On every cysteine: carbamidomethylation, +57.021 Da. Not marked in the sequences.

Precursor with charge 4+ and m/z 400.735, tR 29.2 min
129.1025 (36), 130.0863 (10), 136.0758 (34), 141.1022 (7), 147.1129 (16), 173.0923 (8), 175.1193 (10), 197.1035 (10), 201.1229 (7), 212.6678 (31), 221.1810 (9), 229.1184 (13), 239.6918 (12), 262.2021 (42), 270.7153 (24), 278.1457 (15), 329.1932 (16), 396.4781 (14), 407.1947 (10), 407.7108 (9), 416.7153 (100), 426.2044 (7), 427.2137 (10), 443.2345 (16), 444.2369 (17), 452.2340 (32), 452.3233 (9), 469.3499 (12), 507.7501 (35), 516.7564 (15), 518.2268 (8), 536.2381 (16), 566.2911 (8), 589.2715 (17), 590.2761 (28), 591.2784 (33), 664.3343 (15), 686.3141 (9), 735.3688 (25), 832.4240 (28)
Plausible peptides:
1) KKIVVEAPAKEMEK, almost certain, 99%
PTMs: none
Formula: C71H126N18O21S
Monoisotopic mass: 1598.9066 Da
Backbone bonds with an ion: 10 of 13
Species: Homo sapiens
Observed mass: 1598.911 Da
Fragment matches: 416.72 y_7++ | 129.10 b_2++ | 507.75 y_9-H2O++ | 452.23 y_8++ | 832.42 y_7 | 735.37 y_6 | 147.11 y_1 | 536.24 y_4 | 516.76 y_9++ | 664.33 y_5 | 278.15 y_7+++ | 396.48 prec-NH3++++ | 229.12 VE internal | 469.35 b_4 | 407.19 y_3 | 130.09 y_1-NH3 | 452.32 b_4-NH3 | 407.71 y_7-H2O++ | 686.31 PAKEME internal | 566.29 y_10++ | 518.23 y_4-H2O | 201.12 VE-CO internal

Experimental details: The sample was prepared from Homo sapiens. Proteins were proteolysed with trypsin. Fragmentation | HCD.